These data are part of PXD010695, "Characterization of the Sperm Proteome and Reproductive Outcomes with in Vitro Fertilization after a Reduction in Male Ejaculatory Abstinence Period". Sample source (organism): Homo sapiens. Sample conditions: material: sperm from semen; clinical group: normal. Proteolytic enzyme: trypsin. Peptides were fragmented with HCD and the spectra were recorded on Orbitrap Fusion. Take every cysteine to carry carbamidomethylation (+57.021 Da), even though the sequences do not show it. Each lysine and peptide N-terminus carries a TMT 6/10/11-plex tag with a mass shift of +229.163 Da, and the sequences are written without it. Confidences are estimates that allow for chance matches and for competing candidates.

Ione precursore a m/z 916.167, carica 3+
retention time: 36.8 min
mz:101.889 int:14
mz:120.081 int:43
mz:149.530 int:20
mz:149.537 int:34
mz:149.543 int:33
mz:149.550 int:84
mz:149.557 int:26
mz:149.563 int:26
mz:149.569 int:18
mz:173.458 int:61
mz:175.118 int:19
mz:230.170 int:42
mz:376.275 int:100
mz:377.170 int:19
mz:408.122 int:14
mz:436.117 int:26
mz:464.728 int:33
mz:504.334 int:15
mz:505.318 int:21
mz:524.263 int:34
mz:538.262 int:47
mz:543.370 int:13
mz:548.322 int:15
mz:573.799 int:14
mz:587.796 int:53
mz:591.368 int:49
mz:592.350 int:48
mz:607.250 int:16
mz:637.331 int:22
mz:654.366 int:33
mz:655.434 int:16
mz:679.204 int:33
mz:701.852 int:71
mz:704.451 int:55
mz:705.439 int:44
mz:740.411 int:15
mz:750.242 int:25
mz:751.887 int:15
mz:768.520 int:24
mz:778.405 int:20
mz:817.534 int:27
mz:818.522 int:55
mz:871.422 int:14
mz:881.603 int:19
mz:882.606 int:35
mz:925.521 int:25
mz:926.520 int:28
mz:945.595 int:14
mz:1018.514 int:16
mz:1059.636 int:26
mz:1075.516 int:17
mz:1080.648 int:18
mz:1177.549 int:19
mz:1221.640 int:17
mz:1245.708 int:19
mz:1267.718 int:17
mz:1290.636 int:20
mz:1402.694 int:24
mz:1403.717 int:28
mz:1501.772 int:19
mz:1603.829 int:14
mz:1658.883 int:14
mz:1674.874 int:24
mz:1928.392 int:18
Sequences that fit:
- NQHFDGFVVEVWNQLLSQK (99%)
PTMs: only the fixed ones; Formula: C121[13C]8H194N30[15N]2O34; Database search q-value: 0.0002; Protein's organism: Homo sapiens; Residues whose order the peaks leave open: N1-D5
Annotated peaks: Imm-F (120.081), cleaved tag (230.170), y1 (376.275), b6++ (464.728), y2 (504.334), b7++ (538.262), b8++ (587.796), y3 (591.368), b9++ (637.331), b10++ (701.852), y4 (704.451), y5 (817.534), b5 (871.422), y6 (945.595), y7 (1059.636), b7 (1075.516), y8 (1245.708), b10 (1402.694), b11 (1501.772)